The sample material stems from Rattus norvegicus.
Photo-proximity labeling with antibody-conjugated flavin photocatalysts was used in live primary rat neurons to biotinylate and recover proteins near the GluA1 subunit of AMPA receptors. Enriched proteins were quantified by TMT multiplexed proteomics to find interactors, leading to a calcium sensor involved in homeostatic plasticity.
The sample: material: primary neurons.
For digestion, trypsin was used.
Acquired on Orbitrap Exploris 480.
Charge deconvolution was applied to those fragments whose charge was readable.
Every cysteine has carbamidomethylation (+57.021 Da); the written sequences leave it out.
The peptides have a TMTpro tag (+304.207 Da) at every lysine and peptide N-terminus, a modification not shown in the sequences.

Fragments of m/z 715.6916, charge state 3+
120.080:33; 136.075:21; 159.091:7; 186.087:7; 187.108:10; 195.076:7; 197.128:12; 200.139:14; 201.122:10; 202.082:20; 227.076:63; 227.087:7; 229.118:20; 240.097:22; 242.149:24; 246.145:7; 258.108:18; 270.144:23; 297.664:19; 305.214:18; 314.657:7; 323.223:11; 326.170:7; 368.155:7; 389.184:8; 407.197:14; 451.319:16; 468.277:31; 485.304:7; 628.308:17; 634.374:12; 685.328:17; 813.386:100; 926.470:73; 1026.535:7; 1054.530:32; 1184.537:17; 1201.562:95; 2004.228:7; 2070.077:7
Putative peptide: YCGQLQM[+15.9949]IQEQISNL
Confidence: 99%
Mods: oxidation on M7 | Calculated monoisotopic mass: 2144.0567 Da | Matched intensity: 66% | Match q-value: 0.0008 | Protein: Keratin, type I cytoskeletal 9 (KRT9, P35527) | Order taken from the database: I8-S13, N14-L15
Assignments:
120.080:33 "n/a"; 136.075:21 "imm. Y"; 159.091:7 "n/a"; 186.087:7 "internal-GQ"; 187.108:10 "n/a"; 195.076:7 "n/a"; 197.128:12 "n/a"; 200.139:14 "n/a"; 201.122:10 "internal-IS"; 202.082:20 "internal-SN"; 227.076:63 "n/a"; 227.087:7 "n/a"; 229.118:20 "y2-17"; 240.097:22 "internal-QE-18"; 242.149:24 "internal-QL"; 246.145:7 "y2"; 258.108:18 "internal-QE"; 270.144:23 "n/a"; 297.664:19 "n/a"; 305.214:18 "cleaved tag"; 314.657:7 "n/a"; 323.223:11 "n/a"; 326.170:7 "n/a"; 368.155:7 "n/a"; 389.184:8 "internal-LQM[+15.9949]"; 407.197:14 "n/a"; 451.319:16 "n/a"; 468.277:31 "b1"; 485.304:7 "n/a"; 628.308:17 "b2"; 634.374:12 "n/a"; 685.328:17 "b3"; 813.386:100 "b4"; 926.470:73 "b5"; 1026.535:7 "a6"; 1054.530:32 "b6"; 1184.537:17 "b7-17"; 1201.562:95 "b7"; 2004.228:7 "n/a"; 2070.077:7 "n/a"